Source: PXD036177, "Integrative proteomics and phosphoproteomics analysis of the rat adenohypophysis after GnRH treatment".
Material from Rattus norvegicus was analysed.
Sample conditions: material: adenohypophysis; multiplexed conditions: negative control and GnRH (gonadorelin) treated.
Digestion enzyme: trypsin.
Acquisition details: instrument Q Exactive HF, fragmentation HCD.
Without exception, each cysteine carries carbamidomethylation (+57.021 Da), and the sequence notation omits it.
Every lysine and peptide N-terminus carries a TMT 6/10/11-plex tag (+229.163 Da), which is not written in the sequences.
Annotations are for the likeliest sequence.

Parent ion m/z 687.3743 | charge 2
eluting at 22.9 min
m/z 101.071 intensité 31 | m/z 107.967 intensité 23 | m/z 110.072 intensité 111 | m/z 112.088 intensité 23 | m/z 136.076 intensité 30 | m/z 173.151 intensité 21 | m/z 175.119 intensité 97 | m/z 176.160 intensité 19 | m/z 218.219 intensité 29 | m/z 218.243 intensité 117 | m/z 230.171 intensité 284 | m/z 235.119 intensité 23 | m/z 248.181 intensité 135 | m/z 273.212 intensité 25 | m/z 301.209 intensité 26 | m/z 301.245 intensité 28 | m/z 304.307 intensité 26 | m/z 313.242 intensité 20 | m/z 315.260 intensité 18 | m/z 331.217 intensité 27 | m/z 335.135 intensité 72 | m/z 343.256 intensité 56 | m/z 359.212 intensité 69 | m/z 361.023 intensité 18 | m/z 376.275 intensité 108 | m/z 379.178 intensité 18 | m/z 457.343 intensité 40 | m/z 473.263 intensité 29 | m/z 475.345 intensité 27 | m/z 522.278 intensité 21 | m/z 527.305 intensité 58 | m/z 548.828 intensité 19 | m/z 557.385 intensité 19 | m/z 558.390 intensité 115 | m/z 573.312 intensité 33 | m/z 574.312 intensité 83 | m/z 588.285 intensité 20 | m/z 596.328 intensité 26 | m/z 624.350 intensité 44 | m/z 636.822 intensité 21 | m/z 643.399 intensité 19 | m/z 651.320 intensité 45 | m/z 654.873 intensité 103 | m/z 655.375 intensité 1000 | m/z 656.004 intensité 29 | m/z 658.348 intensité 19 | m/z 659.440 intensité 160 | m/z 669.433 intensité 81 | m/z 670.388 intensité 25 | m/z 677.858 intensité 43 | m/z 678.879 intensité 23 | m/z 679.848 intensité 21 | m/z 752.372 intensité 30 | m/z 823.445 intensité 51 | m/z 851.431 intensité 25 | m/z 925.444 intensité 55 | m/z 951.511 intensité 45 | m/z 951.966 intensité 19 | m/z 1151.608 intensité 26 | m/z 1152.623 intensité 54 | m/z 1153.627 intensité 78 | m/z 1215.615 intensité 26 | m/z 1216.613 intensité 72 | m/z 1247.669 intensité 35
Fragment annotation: {"y1": 376.28, "b1": 359.21, "b2": 522.28, "b3": 651.32, "b4": 752.37, "b5": 851.43, "a1": 331.22, "a5": 823.45, "prec-CH4SO 2+": 655.38, "Y immonium": 136.08, "intact tag": 230.17}
Sequences that fit:
- EYETVM(ox)K (confidence 90%)
PTMs: oxidation on M6; Theoretical neutral mass: 1372.7314 Da; Backbone bonds with an ion: 6 of 6; Protein match: Cleavage stimulation factor subunit 3 (Cstf3, F1M4W7); Protein positions: 222-228; Precursor neutral mass: 1372.734 Da; Order not fixed by the main ion series: none